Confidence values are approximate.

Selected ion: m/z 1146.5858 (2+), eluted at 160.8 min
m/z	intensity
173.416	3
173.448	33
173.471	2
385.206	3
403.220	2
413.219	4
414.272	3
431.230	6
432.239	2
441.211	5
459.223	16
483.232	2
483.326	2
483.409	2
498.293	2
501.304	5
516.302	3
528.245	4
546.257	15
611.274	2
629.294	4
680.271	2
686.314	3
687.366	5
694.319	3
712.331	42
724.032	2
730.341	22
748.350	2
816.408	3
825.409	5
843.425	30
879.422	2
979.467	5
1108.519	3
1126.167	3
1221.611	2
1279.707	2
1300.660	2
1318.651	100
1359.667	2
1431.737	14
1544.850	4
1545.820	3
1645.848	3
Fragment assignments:
403.220,int ISTT
414.272,y4
431.230,a4
441.211,b4-H2O
459.223,b4
501.304,y5
528.245,b5-H2O
546.257,b5
629.294,b6-H2O
687.366,y7
730.341,b7-H2O
748.350,b7
816.408,y8
843.425,b8-H2O
979.467,y9
1108.519,y10
1221.611,y11
1318.651,y12
1431.737,y13
1645.848,y15
Top candidate: (pyro)-QFSISTTLIPLEYEGESGPIK
Match probability: 99%
Modified residues: cyclisation to pyroglutamate on the N-terminus
Theoretical neutral mass: 2291.1573 Da
Error: -0.1 ppm
Share of listed intensity explained: 65%
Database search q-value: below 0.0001
Species: Enterocloster hominis
Stretches of unproven order: Q1-I4, G15-E16, G18-K21

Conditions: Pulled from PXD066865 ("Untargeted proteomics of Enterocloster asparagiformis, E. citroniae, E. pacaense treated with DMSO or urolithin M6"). The sample: material: cell lysate; treatment: vehicle (DMSO); time: 4 h. The proteins underwent trypsin digestion. Source instrument: Orbitrap Fusion.